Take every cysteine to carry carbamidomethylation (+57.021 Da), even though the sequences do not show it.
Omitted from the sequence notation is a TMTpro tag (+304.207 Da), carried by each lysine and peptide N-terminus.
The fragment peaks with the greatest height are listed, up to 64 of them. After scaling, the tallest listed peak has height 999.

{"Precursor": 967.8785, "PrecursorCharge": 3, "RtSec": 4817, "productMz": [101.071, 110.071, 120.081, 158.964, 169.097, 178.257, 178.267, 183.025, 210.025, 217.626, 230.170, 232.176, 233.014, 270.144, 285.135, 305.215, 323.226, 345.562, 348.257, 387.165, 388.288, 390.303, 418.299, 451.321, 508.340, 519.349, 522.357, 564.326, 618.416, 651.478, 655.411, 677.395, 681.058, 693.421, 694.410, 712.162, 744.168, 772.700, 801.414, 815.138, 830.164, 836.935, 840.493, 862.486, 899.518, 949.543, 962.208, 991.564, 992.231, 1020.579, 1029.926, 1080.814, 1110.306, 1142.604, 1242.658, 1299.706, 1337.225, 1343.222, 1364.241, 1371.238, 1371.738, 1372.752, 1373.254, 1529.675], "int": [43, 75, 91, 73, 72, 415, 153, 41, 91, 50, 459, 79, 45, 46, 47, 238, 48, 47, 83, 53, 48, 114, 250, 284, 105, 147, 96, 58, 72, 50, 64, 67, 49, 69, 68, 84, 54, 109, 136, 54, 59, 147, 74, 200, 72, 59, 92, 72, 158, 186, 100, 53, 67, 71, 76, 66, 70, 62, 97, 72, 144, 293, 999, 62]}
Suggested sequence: LTVEDLEKERDFYFGK
Estimated probability: 0.99
Modified residues: only the fixed ones; Molecular formula: C115[13C]21H212N24[15N]6O38; Theoretical neutral mass: 2900.6105 Da; Mass error: +1.1 ppm; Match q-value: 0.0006; From protein: Microtubule-associated protein RP/EB family member 1 (Mapre1, Q61166); Residues: 205-220
Marked peaks: y1 +K = 451.321, y2 +G = 508.340, y3 +F = 655.411, y9++ = 899.518, y11++ +LE = 1020.579, y13++ +ED = 1142.604, y15++ +TV = 1242.658, b1 +L = 418.299, b2 +T = 519.349, b3 +V = 618.416, b5 +ED = 862.486, a1 = 390.303, prec-NH3+++ = 962.208, F immonium = 120.081, cleaved tag = 305.215

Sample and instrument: Sample origin: Mus musculus. Digest: trypsin. The peptide ions were fragmented by HCD; the mass spectrometer was Orbitrap Fusion Lumos.